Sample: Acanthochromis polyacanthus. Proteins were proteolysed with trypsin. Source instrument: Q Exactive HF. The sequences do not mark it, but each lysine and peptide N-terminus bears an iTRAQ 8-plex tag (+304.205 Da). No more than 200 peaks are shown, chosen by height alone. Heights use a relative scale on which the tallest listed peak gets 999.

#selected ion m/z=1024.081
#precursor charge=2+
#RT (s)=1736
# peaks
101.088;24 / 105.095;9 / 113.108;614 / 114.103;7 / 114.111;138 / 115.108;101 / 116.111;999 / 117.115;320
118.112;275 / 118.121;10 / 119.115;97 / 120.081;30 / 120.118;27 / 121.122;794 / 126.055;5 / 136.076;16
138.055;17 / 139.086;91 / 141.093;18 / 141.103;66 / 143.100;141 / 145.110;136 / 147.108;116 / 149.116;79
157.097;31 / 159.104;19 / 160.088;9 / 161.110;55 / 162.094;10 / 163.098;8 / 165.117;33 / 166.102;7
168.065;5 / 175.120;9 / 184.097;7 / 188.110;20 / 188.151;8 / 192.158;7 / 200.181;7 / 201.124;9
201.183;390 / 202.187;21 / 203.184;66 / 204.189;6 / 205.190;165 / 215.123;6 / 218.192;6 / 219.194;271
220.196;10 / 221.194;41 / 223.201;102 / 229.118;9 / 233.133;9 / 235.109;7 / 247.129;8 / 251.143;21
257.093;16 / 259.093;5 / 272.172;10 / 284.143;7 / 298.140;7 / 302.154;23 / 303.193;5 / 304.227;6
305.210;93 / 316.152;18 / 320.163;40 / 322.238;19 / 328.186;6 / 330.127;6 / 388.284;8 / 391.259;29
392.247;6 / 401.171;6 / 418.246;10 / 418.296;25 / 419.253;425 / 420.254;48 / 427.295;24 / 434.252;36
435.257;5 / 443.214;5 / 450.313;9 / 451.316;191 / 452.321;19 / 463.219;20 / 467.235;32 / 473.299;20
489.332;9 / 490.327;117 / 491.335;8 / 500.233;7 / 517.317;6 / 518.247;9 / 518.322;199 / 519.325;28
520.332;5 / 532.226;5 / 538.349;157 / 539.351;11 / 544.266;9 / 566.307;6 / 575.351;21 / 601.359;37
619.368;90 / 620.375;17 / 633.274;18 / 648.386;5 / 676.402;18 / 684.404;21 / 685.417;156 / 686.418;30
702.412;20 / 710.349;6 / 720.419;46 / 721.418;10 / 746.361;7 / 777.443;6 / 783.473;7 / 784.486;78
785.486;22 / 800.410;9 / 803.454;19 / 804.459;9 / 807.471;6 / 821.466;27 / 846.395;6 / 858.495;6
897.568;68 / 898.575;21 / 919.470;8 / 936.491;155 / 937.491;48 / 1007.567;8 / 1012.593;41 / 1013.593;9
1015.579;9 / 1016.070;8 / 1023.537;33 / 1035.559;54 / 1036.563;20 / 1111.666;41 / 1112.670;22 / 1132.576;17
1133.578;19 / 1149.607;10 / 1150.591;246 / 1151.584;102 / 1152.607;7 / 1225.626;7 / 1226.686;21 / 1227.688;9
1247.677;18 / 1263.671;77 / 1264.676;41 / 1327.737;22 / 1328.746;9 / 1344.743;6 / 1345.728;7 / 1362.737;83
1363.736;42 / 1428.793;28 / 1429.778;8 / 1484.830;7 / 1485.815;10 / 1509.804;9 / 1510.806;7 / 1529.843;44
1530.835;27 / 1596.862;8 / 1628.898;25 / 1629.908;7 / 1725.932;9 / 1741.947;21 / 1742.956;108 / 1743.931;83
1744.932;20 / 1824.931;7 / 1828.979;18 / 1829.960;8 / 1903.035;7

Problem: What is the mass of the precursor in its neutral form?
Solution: 2046.147 Da. Working: subtract the proton mass 1.00728 from the m/z, then multiply by 2.

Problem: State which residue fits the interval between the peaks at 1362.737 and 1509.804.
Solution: The gap is 147.067, which matches phenylalanine (F), residue mass 147.068.

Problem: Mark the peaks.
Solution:
  113.108 reporter
  114.103 reporter
  114.111 reporter
  115.108 reporter
  116.111 reporter
  117.115 reporter
  118.112 reporter
  118.121 reporter
  119.115 reporter
  120.118 reporter
  121.122 reporter
  201.124 internal VT
  229.118 internal DI
  235.109 internal FS
  305.210 tag ion
  328.186 internal VDI
  330.127 internal DVD
  391.259 a1
  419.253 b1
  420.254 b1 iso1
  443.214 internal DVDI
  451.316 y1
  452.321 y1 iso1
  490.327 a2
  491.335 a2 iso1
  518.322 b2
  519.325 b2 iso1
  520.332 b2 iso2
  538.349 y2
  539.351 y2 iso1
  601.359 b3-H2O
  619.368 b3
  620.375 b3 iso1
  685.417 y3
  686.418 y3 iso1
  702.412 b4-H2O
  720.419 b4
  721.418 b4 iso1
  784.486 y4
  785.486 y4 iso1
  803.454 b5-H2O
  804.459 b5-H2O iso1
  821.466 b5
  897.568 y5
  898.575 y5 iso1
  919.470 b6-NH3
  936.491 b6
  937.491 b6 iso1
  1007.567 a7
  1012.593 y6
  1013.593 y6 iso1
  1035.559 b7
  1036.563 b7 iso1
  1111.666 y7
  1112.670 y7 iso1
  1132.576 b8-H2O
  1133.578 b8-H2O iso1
  1150.591 b8
  1151.584 b8 iso1
  1226.686 y8
  1227.688 y8 iso1
  1263.671 b9
  1264.676 b9 iso1
  1327.737 y9
  1328.746 y9 iso1
  1362.737 b10
  1363.736 b10 iso1
  1428.793 y10
  1509.804 b11
  1510.806 b11 iso1
  1529.843 y11
  1530.835 y11 iso1
  1628.898 y12
  1629.908 y12 iso1

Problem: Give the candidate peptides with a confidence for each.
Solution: {"NVTTTDVDIVFSK": 0.99}

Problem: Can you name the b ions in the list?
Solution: b1, b2, b3, b4, b5, b6, b7, b8, b9, b10 and b11.

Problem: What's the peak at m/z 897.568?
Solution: What appears at m/z 897.568 is y5, namely the last 5 residues (IVFSK), charge 1+.